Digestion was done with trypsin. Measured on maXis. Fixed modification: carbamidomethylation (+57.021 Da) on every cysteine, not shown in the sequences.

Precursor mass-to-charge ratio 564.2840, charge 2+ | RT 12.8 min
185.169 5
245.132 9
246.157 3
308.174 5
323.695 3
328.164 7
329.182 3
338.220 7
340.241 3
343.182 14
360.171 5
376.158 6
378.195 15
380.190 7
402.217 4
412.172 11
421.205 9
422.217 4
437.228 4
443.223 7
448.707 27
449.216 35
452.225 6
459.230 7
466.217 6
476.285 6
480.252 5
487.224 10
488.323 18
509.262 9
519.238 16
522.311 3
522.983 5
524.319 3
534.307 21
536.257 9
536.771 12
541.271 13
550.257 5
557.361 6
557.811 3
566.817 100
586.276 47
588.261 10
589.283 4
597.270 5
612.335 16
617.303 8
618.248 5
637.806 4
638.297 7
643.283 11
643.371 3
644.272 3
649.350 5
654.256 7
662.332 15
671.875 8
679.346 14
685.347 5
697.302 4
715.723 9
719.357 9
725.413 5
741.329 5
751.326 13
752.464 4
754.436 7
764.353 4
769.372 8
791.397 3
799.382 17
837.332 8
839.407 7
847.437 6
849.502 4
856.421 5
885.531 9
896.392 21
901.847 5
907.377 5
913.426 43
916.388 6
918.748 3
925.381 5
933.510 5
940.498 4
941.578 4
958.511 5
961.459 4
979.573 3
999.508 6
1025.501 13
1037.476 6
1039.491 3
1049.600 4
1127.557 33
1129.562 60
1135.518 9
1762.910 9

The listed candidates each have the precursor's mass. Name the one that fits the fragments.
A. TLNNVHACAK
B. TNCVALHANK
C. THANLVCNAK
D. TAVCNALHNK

The answer is A.

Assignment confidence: high, 99%
Ion assignments:
329.18 b3
343.18 y6^2
360.17 y3-H2O
443.22 b4
448.71 y8-NH3^2
449.22 y4
586.28 y5
662.33 b6-NH3
679.35 b6
685.35 y6
799.38 y7
896.39 y8-NH3
913.43 y8
1127.56 precursor